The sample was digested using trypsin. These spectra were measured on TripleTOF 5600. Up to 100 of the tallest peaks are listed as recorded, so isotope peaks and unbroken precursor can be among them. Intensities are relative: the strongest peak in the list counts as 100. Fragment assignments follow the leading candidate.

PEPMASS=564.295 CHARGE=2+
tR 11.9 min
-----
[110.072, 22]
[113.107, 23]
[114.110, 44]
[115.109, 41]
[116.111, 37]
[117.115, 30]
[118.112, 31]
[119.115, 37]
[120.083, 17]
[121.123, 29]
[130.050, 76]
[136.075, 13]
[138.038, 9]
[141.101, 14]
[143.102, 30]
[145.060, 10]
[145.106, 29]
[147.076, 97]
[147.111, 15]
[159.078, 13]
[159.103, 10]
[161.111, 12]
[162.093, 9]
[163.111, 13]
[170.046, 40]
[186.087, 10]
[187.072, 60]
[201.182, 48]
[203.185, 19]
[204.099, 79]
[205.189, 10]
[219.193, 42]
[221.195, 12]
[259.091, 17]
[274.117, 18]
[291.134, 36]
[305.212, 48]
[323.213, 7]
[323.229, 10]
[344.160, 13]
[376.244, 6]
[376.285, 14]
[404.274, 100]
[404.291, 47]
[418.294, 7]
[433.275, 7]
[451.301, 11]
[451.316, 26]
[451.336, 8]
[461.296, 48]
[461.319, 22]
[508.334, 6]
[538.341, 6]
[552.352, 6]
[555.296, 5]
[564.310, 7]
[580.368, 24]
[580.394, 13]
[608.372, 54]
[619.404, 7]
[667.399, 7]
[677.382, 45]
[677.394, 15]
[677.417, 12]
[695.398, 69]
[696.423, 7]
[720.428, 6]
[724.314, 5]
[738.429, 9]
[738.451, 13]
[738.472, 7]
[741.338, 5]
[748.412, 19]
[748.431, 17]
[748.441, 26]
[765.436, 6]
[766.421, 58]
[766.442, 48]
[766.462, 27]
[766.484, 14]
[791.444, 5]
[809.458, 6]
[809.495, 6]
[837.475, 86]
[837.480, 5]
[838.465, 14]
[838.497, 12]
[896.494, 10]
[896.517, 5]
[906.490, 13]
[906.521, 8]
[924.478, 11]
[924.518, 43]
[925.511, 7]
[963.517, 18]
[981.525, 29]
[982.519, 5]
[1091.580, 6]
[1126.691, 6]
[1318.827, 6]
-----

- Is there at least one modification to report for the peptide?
  Yes (an iTRAQ 8-plex tag on the N-terminus).

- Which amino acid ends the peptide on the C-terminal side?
  It is glutamine (Q).

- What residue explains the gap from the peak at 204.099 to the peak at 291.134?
  Measured gap 87.035 versus residue mass 87.032: a match to serine (S).

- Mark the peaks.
  * 147.076 = y1 +Q
* 204.099 = y2 +G
* 291.134 = y3 +S
* 724.314 = y8
* 404.274 = b1 +[iTRAQ8plex]-V
* 461.296 = b2 +G
* 608.372 = b3 +F
* 695.398 = b4 +S
* 766.442 = b5 +A
* 837.475 = b6 +A
* 924.518 = b7 +S
* 981.525 = b8 +G
* 130.050 = y1-NH3
* 186.087 = y2-H2O
* 187.072 = y2-NH3
* 344.160 = y4-H2O
* 677.394 = b4-H2O
* 748.431 = b5-H2O
* 906.490 = b7-H2O
* 963.517 = b8-H2O
* 376.285 = a1
* 580.368 = a3
* 667.399 = a4
* 738.451 = a5
* 896.517 = a7
* 555.296 = p-H2O 2+
* 564.310 = p 2+
* 145.060 = internal SG
* 159.078 = internal SA
* 305.212 = tag ion
* 113.107 = reporter
* 114.110 = reporter
* 115.109 = reporter
* 116.111 = reporter
* 117.115 = reporter
* 118.112 = reporter
* 119.115 = reporter
* 121.123 = reporter
* 838.465 = b6 iso1
* 925.511 = b7 iso1
* 982.519 = b8 iso1

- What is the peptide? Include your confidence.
  [iTRAQ8plex]-VGFSAASGQ - 99%

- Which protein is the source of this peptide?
  Alpha-methyl-mannoside-specific lectin (Q70DJ5), residues 241 to 249; the same sequence is also encoded elsewhere (other genes: 7).

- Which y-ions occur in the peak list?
  y1, y2, y3 and y8.

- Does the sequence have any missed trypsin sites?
  Zero.

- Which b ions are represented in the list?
  b1, b2, b3, b4, b5, b6, b7 and b8.